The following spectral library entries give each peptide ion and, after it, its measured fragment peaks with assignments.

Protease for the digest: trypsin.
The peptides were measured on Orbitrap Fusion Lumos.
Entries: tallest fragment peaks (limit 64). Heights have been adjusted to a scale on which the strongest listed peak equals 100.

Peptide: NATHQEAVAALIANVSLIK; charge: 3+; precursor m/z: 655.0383
(159.091, 100)  (171.112, 18)  (172.071, 12)  (173.128, 43)  (175.118, 29)
(186.089, 13) [b(2)]  (187.107, 30)  (199.107, 16)  (199.180, 19)  (201.122, 40)
(217.135, 22)  (219.148, 13)  (247.143, 14)  (249.123, 42)  (251.150, 21)
(260.196, 24) [y(2)]  (271.140, 24)  (272.174, 14)  (277.118, 21)  (294.181, 76)
(362.171, 55)  (372.186, 15) [int(ANVS)]  (380.193, 16)  (401.180, 17)  (409.206, 37)
(426.203, 20) [b(8)^2+]  (452.225, 14)  (460.312, 18) [y(4)]  (461.722, 29) [b(9)^2+]  (481.243, 18)
(497.239, 22) [b(10)^2+]  (509.233, 15)  (529.208, 16)  (556.276, 16)  (566.289, 15)
(599.293, 27)  (625.339, 19)  (625.838, 39)  (637.333, 19) [b(13)-17^2+]  (673.424, 35) [y(6)]
(681.303, 16)  (727.475, 13)  (744.460, 89) [y(7)]  (752.333, 56) [b(7)]  (762.356, 19)
(809.946, 19)  (851.399, 48) [b(8)]  (855.465, 14)  (857.545, 56) [y(8)]  (858.975, 16)
(859.414, 85)  (922.438, 45) [b(9)]  (937.619, 54)  (970.627, 23) [y(9)]  (993.475, 80) [b(10)]
(1038.666, 29)  (1066.570, 14)  (1067.543, 23)  (1104.510, 14)  (1106.556, 28) [b(11)]
(1110.585, 35)  (1121.510, 16)  (1250.606, 18)  (1388.603, 12)
Match probability: 99%

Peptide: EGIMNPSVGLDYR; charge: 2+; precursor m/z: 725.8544
(129.102, 17)  (130.086, 6)  (136.075, 13) [Y immonium]  (143.117, 5) [int(GI-28)]  (147.112, 9)
(169.060, 4) [b(2)-18]  (169.133, 3)  (171.113, 3) [int(GI)]  (175.119, 11) [y(1)]  (185.091, 4) [int(PS)]
(185.165, 4)  (187.071, 14) [b(2)]  (187.144, 27)  (197.128, 4)  (199.071, 5)
(212.103, 4) [int(NP)]  (213.087, 6)  (213.159, 3)  (215.139, 8)  (218.149, 4)
(226.119, 4)  (228.133, 4)  (233.164, 6)  (239.066, 4)  (240.135, 4)
(244.092, 4)  (246.091, 7) [int(MN)]  (254.150, 6)  (272.163, 3) [a(3)]  (282.145, 5) [b(3)-18]
(288.203, 9)  (300.155, 17) [b(3)]  (309.155, 3)  (315.114, 5)  (327.167, 6)
(337.187, 6)  (338.182, 48) [y(2)]  (369.177, 3)  (415.127, 3)  (416.193, 9) [int(GIMN)]
(453.210, 5) [y(3)]  (453.739, 5) [y(8)^2+]  (513.245, 88)  (623.314, 17) [y(5)]  (661.362, 4)
(704.357, 7)  (722.384, 9) [y(6)]  (731.336, 5)  (809.413, 12) [y(7)]  (888.455, 4) [y(8)-18]
(889.435, 3) [y(8)-17]  (906.466, 100) [y(8)]  (916.540, 6)  (918.488, 4)  (923.433, 3)
(943.405, 4)  (980.466, 6)  (1003.472, 4)  (1020.508, 32) [y(9)]  (1022.545, 4)
(1031.470, 4)  (1090.527, 4)  (1151.548, 25) [y(10)]  (1191.579, 9)
Match probability: 99%